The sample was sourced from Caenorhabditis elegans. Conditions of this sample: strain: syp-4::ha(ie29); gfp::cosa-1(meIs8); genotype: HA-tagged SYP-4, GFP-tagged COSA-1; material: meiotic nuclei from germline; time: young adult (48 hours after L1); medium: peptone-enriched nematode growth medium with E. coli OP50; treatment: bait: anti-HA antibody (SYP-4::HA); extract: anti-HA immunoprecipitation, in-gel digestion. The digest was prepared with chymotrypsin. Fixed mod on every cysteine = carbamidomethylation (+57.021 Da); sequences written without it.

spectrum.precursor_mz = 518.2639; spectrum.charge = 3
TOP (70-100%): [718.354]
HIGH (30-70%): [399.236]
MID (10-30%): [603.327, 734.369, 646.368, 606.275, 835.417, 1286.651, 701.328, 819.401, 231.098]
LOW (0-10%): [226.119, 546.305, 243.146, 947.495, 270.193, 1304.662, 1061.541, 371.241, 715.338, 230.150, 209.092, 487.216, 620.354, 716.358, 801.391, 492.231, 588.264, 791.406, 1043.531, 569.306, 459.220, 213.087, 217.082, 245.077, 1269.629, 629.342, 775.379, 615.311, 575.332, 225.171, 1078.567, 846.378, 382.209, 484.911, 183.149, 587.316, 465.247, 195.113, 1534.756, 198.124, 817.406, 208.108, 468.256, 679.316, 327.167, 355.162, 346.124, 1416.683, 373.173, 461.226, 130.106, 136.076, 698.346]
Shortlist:
1. RIEFGDTKNKDET (good)
Intensity explained: 77%; Bond coverage: 9 of 12; Protein match: Mitochondrial carrier (mtch-1, H2KYJ5); Location: 232-244; Residues the ladder does not order: R1-I2, K10-D11, E12-T13
Fragment matches: int(DT) 217.08 | int(TK) 230.15 | y2-H2O+ 231.10 | int(KN) 243.15 | int(DE) 245.08 | b2+ 270.19 | y3-H2O+ 346.12 | int(KDE-H2O) 355.16 | a3+ 371.24 | int(KDE) 373.17 | b3-NH3+ 382.21 | b3+ 399.24 | int(DTKN) 459.22 | b8-H2O++ 465.25 | int(NKDE) 487.22 | y4+ 492.23 | b4+ 546.31 | a5+ 575.33 | y5-H2O+ 588.26 | b5+ 603.33 | y5+ 606.28 | b6-NH3+ 701.33 | y6-H2O+ 716.36 | b6+ 718.35 | y6+ 734.37 | a7+ 791.41 | b7-H2O+ 801.39 | y7-H2O+ 817.41 | b7+ 819.40 | y7+ 835.42 | b8+ 947.50 | b9-H2O+ 1043.53 | b9+ 1061.54 | b11-H2O+ 1286.65 | b11+ 1304.66 | b12-NH3+ 1416.68